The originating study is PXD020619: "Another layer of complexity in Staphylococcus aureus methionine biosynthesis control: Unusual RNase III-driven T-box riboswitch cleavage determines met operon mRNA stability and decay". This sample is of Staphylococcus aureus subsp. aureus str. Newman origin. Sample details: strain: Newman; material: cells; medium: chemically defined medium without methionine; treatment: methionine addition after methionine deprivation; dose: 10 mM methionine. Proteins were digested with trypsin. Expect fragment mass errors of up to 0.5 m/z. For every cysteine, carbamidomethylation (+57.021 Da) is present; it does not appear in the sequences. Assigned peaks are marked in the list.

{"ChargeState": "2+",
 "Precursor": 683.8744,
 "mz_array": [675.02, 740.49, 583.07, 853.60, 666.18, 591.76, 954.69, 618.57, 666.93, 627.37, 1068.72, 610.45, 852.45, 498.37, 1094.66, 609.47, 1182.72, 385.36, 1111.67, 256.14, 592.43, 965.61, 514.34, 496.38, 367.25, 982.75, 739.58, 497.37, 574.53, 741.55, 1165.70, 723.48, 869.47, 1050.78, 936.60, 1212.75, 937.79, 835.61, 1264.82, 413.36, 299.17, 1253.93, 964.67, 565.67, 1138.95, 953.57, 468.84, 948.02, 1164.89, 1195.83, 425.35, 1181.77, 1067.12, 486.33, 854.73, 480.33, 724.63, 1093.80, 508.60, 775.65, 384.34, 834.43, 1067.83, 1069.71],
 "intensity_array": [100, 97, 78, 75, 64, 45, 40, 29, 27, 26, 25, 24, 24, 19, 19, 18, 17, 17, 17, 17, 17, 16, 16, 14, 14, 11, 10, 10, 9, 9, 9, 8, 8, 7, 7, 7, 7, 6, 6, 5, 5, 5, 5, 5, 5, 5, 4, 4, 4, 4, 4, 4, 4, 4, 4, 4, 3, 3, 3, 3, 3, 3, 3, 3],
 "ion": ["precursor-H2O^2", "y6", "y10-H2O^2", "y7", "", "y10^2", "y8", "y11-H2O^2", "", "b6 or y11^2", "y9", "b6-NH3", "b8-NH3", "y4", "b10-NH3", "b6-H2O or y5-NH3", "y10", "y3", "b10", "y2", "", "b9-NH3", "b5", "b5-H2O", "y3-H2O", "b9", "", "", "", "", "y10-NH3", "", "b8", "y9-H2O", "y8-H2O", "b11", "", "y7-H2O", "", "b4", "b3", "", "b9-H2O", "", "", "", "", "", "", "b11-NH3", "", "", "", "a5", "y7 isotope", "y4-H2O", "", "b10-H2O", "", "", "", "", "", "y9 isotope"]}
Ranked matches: {"IANNTINQLETK(+8.01)": "99%"}
PTMs: a heavy SILAC label on K12
Elemental formula: C51[13C]6H99N15[15N]2O21
Monoisotopic mass: 1365.7343 Da
Order not shown by the fragments: I1-A2, N7-Q8